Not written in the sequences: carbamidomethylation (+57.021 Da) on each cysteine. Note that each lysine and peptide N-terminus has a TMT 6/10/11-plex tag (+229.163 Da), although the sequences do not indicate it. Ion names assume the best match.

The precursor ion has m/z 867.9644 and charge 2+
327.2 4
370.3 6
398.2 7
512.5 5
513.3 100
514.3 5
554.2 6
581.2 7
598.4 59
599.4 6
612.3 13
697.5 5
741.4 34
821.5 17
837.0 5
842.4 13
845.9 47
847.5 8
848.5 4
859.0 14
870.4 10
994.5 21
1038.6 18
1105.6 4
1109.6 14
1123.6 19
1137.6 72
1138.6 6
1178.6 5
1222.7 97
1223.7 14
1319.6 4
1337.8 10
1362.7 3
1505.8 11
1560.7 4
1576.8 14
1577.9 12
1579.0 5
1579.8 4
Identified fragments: 598.4 (y5); 697.5 (y6); 994.5 (y9); 1123.6 (y10); 1222.7 (y11); 1337.8 (y12); 327.2 (b1); 398.2 (b2); 513.3 (b3); 612.3 (b4); 741.4 (b5); 870.4 (b6); 1038.6 (b8); 1137.6 (b9); 1362.7 (b11); 1560.7 (b13); 581.2 (y5-NH3); 847.5 (y8-H2O); 1105.6 (y10-H2O); 1319.6 (y12-H2O); 370.3 (a2); 842.4 (a6); 1109.6 (a9); 859.0 (precursor-H2O++); 514.3 (b3 iso1); 599.4 (y5 iso1); 1138.6 (b9 iso1); 1223.7 (y11 iso1)
Matches:
* PADVEEPAVPQTPR | 99%
PTMs: only the fixed ones; Elemental formula: C73[13C]4H124N19[15N]O25; Calculated monoisotopic mass: 1733.9151 Da; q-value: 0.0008; Organism: Homo sapiens; Neutral mass: 1733.914 Da; Stretches of unproven order: P7-A8, P10-Q11, T12-P13

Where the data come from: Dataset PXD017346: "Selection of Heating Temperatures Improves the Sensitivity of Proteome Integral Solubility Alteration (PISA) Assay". Sample source (organism): Homo sapiens. The sample was digested using trypsin. MS instrument: Orbitrap Fusion | fragmentation: CID. Fragments were measured at unit resolution, so match them within 0.5 m/z.